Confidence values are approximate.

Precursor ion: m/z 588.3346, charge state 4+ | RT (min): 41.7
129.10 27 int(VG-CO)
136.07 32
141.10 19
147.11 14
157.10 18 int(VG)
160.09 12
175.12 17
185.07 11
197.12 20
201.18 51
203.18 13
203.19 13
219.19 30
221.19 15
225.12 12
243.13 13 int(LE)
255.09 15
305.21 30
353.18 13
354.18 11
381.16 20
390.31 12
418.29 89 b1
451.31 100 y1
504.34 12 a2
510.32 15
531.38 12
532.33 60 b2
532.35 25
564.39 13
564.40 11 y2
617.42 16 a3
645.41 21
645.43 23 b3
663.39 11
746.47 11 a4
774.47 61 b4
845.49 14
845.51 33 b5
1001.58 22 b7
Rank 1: [+304.2054]-LNLEAVGVELDSNGAIK[+304.2054] (confidence 90%)
Modifications: an iTRAQ 8-plex tag on the N-terminus and an iTRAQ 8-plex tag on K17; Precursor error: -11.6 ppm; Matched intensity: 51%; Cleavages seen: 8 of 16; Order not shown by the fragments: V6-G7, V8-A15

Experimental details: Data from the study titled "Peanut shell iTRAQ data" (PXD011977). Material from Arachis hypogaea was analysed. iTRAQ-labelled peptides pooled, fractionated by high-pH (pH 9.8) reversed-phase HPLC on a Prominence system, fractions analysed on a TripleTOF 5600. Sample details: run type: fraction series; material: shell; extract: high-pH reversed-phase peptide fraction; itraq channels: mixed treatment conditions. For digestion, trypsin was used. These spectra were measured on TripleTOF 5600.